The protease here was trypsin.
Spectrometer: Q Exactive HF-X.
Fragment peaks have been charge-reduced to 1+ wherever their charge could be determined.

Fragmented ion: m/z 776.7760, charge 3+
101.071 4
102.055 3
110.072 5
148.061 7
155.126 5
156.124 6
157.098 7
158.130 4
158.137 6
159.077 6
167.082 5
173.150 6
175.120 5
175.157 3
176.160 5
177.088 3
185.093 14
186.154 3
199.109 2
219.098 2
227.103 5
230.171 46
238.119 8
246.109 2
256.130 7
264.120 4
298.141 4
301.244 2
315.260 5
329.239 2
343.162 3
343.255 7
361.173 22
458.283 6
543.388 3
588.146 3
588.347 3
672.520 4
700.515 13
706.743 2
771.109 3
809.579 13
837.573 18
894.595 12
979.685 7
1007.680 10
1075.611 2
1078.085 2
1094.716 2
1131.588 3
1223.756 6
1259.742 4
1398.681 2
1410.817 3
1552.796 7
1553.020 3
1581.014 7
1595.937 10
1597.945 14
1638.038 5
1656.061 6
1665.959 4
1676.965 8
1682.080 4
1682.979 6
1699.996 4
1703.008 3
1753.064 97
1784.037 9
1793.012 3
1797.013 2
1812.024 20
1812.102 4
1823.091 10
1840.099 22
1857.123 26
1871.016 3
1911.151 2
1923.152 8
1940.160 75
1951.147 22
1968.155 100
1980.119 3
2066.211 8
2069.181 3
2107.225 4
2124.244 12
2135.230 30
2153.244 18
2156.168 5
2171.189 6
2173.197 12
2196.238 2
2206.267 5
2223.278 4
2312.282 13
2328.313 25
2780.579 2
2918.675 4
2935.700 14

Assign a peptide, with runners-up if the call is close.
[TMT6plex]-IK[TMT6plex]HGLSEK[TMT6plex]GDSQPSAS (99%)

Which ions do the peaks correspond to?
[(1968.155, "b12"), (1753.064, "b10"), (1940.160, "a12"), (230.171, "whole tag"), (2135.230, "b14-NH3"), (2328.313, "p"), (1840.099, "b11"), (361.173, "y4"), (837.573, "b3"), (185.093, "internal PS"), (700.515, "b2"), (809.579, "a3"), (894.595, "b4"), (1007.680, "b5"), (238.119, "internal PSA-H2O"), (343.255, "b1"), (979.685, "a5"), (1581.014, "b8"), (256.130, "internal PSA"), (157.098, "internal PS-CO"), (1223.756, "b7"), (159.077, "y2-H2O"), (2206.267, "b15-NH3"), (167.082, "internal PS-H2O"), (315.260, "a1"), (110.072, "imm. H"), (1638.038, "b9"), (101.071, "imm. Q"), (672.520, "a2"), (264.120, "y3"), (2223.278, "b15"), (1812.102, "a11"), (177.088, "y2"), (771.109, "p-NH3+++"), (102.055, "imm. E"), (343.162, "y4-H2O"), (1553.020, "a8"), (1094.716, "b6"), (246.109, "y3-H2O")]

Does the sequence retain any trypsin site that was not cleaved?
Yes: after K2 and K8 (2 in all).

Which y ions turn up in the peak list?
y2, y3 and y4.